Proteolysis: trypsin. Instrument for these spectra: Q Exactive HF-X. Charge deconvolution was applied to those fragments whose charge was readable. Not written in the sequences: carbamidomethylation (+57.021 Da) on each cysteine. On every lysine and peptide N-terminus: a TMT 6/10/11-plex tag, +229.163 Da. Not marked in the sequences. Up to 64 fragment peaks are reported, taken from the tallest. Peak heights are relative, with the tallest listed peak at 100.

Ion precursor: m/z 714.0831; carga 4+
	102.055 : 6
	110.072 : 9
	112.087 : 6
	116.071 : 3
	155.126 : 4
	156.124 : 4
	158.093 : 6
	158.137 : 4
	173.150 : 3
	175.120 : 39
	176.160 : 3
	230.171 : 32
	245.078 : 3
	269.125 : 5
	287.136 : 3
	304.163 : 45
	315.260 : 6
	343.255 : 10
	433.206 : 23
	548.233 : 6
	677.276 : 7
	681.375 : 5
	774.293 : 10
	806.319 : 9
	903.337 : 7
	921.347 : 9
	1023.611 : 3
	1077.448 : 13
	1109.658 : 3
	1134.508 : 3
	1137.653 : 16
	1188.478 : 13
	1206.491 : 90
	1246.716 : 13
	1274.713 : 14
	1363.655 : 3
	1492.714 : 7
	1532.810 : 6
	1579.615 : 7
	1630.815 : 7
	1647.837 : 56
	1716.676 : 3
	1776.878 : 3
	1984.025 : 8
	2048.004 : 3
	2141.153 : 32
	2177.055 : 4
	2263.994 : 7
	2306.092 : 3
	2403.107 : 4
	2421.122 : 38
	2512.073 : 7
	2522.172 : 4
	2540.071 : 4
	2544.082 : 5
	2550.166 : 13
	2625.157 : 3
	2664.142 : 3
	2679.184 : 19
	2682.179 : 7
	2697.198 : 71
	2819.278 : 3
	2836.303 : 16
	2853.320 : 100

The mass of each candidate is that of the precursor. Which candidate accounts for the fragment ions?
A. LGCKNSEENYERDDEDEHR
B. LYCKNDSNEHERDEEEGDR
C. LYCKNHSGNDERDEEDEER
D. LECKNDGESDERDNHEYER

Answer: C
Tally of matched b and y ions: 3 for A, 6 for B, 24 for C and 5 for D.

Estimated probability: 99%
Matched peaks:
mz,ion
175.120,y1
304.163,y2
433.206,y3
548.233,y4
677.276,y5
806.319,y6
921.347,y7
1077.448,y8
1206.491,y9
1579.615,y13
1716.676,y14
343.255,b1
1023.611,b4
1137.653,b5
1274.713,b6
681.375,b7^2+
1532.810,b9
1647.837,b10
1776.878,b11
2048.004,b13
2177.055,b14
2306.092,b15
2421.122,b16
2550.166,b17
158.093,y1-NH3
287.136,y2-NH3
903.337,y7-H2O
1188.478,y9-H2O
1630.815,b10-NH3
2403.107,b16-H2O
315.260,a1
1109.658,a5
1246.716,a6
2522.172,a17
2853.320,parent
245.078,DE internal
102.055,immonium E
110.072,immonium H
112.087,immonium R-NH3
230.171,intact tag